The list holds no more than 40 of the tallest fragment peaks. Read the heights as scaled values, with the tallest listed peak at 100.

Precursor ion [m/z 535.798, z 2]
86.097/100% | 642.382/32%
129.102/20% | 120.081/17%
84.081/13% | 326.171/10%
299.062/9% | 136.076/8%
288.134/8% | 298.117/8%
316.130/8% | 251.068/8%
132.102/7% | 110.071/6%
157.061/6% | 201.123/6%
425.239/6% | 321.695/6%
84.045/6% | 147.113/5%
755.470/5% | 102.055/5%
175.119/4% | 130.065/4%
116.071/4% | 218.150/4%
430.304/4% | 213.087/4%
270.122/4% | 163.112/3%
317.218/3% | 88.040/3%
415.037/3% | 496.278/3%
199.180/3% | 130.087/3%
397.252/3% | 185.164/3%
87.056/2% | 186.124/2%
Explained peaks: 147.113 -> y_1; 218.150 -> y_2; 317.218 -> y_3; 430.304 -> y_4; 642.382 -> y_6; 321.695 -> y_6^2; 755.470 -> y_7; 316.130 -> b_2; 129.102 -> y_1-H2O; 130.087 -> y_1-NH3; 201.123 -> y_2-NH3; 298.117 -> b_2-H2O; 102.055 -> a_1; 288.134 -> a_2; 213.087 -> internal-PD; 326.171 -> internal-IPD; 425.239 -> internal-PDLV; 496.278 -> internal-PDLVA; 84.045 -> imm E-H2O; 84.081 -> imm K-NH3; 86.097 -> imm L/I; 88.040 -> imm D
Leading candidate: EWIPDLVAK - 99%
Theoretical neutral mass: 1069.5808 Da | Cleavages seen: 6 of 8 | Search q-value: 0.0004 | Order not fixed by the main ion series: E1-W2, P4-D5

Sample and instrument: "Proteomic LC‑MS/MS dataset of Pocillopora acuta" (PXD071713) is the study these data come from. The sample under study is from Pocillopora acuta. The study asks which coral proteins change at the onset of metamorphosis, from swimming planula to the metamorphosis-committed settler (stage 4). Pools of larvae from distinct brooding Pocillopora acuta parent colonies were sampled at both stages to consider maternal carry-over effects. Sample conditions: material: whole larvae (pool of 10); time: planula larva. Digestion of the proteins employed trypsin. Fragmentation was carried out by HCD, with Q Exactive HF as the instrument.